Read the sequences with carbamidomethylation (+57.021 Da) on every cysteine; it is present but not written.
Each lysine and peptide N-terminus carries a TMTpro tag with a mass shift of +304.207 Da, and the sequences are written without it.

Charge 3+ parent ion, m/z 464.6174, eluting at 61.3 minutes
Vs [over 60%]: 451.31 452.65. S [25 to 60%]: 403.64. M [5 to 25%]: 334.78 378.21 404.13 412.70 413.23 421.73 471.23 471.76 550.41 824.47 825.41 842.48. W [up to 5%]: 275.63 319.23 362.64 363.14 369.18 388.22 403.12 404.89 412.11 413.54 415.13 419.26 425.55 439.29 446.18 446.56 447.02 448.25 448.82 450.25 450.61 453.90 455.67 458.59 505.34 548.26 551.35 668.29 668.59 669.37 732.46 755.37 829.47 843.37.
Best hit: SLYSSVK
Estimated probability: 99%
PTMs: only the fixed ones | Molecular formula: C51[13C]14H108N10[15N]4O18 | Theoretical neutral mass: 1390.8317 Da | Precursor mass error: -1.0 ppm | Intensity explained: 53% | Cleavages seen: 4 of 6 | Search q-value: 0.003 | Species: Streptomyces formicae | Precursor neutral mass: 1390.830 Da | Termini: one end was not made by the enzyme | Order taken from the database: S1-Y3
Matched peaks: {"y3(2+)": 319.23, "y4(2+)": 362.64, "b4(2+)": 378.21, "b5-H2O(2+)": 412.70, "b5(2+)": 421.73, "y1": 451.31, "b6(2+)": 471.23, "y2": 550.41, "y2 isotope": 551.35, "b3": 668.29, "b4": 755.37, "b5-H2O": 824.47, "b5-H2O isotope": 825.41, "b5": 842.48, "b5 isotope": 843.37}

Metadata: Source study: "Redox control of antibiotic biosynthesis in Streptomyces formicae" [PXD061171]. Species: Streptomyces formicae. The sample: material: whole-cell biomass; medium: SFM agar; time: 5 days growth. The digesting enzyme was trypsin. Instrument used: Orbitrap Eclipse. Fragmentation used: CID. MS2 resolution: low (0.5 m/z tolerance).